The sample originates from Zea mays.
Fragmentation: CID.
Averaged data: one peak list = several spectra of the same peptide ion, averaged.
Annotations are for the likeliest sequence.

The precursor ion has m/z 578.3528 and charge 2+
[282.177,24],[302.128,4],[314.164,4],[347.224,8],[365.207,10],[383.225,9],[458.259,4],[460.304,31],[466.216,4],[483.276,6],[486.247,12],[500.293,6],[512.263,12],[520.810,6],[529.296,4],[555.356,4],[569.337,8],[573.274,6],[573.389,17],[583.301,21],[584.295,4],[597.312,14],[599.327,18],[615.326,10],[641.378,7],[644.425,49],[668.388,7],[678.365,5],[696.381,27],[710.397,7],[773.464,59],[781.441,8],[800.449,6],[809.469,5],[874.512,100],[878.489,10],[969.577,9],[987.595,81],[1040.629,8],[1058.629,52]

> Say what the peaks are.
347.224 -> y3+; 460.304 -> y4+; 573.389 -> y5+; 644.425 -> y6+; 773.464 -> y7+; 874.512 -> y8+; 987.595 -> y9+; 1058.629 -> y10+; 282.177 -> b3+; 383.225 -> b4+; 512.263 -> b5+; 583.301 -> b6+; 696.381 -> b7+; 809.469 -> b8+; 969.577 -> y9-H2O+; 1040.629 -> y10-H2O+; 520.810 -> y10-H2O++; 878.489 -> b9-H2O+; 668.388 -> a7+; 569.337 -> prec-H2O++; 302.128 -> internal TEA; 314.164 -> internal EAL; 584.295 -> b6+ 13C

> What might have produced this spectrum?
PALTEALLSLK
Assignment confidence: 99%

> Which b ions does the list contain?
b3, b4, b5, b6, b7 and b8.

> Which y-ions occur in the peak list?
y3, y4, y5, y6, y7, y8, y9 and y10.